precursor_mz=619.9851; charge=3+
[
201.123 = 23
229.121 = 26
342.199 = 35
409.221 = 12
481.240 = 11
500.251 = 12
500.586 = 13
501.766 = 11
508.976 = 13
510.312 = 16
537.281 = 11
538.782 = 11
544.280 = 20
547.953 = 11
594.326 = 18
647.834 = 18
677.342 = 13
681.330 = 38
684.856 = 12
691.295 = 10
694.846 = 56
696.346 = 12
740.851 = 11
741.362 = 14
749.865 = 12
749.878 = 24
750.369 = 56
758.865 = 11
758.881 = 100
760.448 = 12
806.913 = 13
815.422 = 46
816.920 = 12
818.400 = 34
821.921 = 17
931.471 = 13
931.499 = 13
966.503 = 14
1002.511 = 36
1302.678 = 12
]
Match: DLIQSDIAALHHFYSK (confident)
Mods: none; Formula: C85H128N22O25; Matched intensity: 64%; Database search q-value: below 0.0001; Taxon: Homo sapiens; Observed mass: 1856.933 Da
Marked peaks: 544.280 y4, 681.330 y5, 818.400 y6, 931.471 y7, 1002.511 y8, 501.766 y8++, 537.281 y9++, 694.846 y12++, 758.881 y13++, 815.422 y14++, 229.121 b2, 342.199 b3, 749.878 y13-H2O++, 750.369 y13-NH3++, 806.913 y14-NH3++, 201.123 a2

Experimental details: Organism(s): Homo sapiens. Recorded for this sample: material: esophagogastric junction tissue. The peptides result from digestion with trypsin. Spectra from autoflex.